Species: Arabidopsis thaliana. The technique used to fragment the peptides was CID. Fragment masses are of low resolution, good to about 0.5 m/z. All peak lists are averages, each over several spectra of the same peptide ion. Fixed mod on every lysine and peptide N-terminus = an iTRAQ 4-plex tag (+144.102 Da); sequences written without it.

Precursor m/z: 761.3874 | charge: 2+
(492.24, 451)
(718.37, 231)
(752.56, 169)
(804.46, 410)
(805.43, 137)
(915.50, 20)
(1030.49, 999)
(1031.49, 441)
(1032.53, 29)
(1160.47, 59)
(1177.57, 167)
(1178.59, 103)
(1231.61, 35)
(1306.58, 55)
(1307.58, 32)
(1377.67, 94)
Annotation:
| m/z | ion |
|---|---|
| 804.46 | y6 |
| 1030.49 | y8 +PE |
| 1177.57 | y9 +F |
| 1306.58 | y10 +E |
| 492.24 | b3 +AEF |
| 718.37 | b5 +PE |
| 1160.47 | b9 |
| 1231.61 | b10 +A |
| 915.50 | y7-H2O |
| 752.56 | prec-H2O++ |
| 805.43 | y6 M+1 |
| 1178.59 | y9 M+1 |
| 1307.58 | y10 M+1 |
Best match: AEFPEPSEEAK [0.99]
Molecular formula: C62[13C]6H104N14[15N]2O23; Explained intensity: 84%; Source protein: 31 kDa ribonucleoprotein, chloroplastic (CP31A, Q04836); Residues: 141-151; Organism: Arabidopsis thaliana; Residues the ladder does not order: P4-E5, P6-E9